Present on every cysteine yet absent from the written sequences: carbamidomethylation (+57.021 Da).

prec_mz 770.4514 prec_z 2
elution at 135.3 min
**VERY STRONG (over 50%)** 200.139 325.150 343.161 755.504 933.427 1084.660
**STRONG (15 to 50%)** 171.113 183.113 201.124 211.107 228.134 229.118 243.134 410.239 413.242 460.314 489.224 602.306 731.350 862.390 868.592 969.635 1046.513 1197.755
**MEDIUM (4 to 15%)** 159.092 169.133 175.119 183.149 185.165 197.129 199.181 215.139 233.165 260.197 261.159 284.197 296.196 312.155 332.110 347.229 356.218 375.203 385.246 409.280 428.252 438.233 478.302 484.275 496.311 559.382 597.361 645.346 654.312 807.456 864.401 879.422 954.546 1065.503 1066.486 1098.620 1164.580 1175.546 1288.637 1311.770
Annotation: {"int. PV-CO": 169.133, "int. PV": 197.129, "int. NI-CO": 200.139, "a2": 201.124, "b2-H2O": 211.107, "int. TL": 215.139, "int. NI": 228.134, "b2": 229.118, "y2": 260.197, "int. PVV": 296.196, "b3-H2O": 325.150, "b3": 343.161, "y3": 347.229, "int. LPVV": 409.280, "b4-H2O": 438.233, "y4": 460.314, "int. PVVLS": 496.311, "y5": 559.382, "b6-H2O": 654.312, "y7": 755.504, "y8": 868.592, "y9": 969.635, "y10": 1084.660, "y11": 1197.755}
Peptide call: EVNIDTLPVVLSIK
Reliability: 99%
Alternatives: none
Modified residues: none | Calculated monoisotopic mass: 1538.8920 Da | Matched intensity: 55% | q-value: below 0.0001 | Taxon: Aquifex aeolicus | Residues whose order the peaks leave open: E1-V2, P8-V9, I13-K14

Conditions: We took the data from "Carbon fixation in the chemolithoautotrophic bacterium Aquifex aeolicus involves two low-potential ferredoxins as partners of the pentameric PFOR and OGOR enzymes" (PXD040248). Sample from Aquifex aeolicus. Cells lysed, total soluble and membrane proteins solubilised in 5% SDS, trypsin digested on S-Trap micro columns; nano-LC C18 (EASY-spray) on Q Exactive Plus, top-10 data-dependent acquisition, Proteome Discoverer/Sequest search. Sample details: strain: VF5; material: cells; medium: SME mineral medium with thiosulfate under H2/CO2; time: late exponential phase; extract: total protein extract (5% SDS), S-Trap digestion. The digestion used trypsin. Precursors were fragmented using HCD.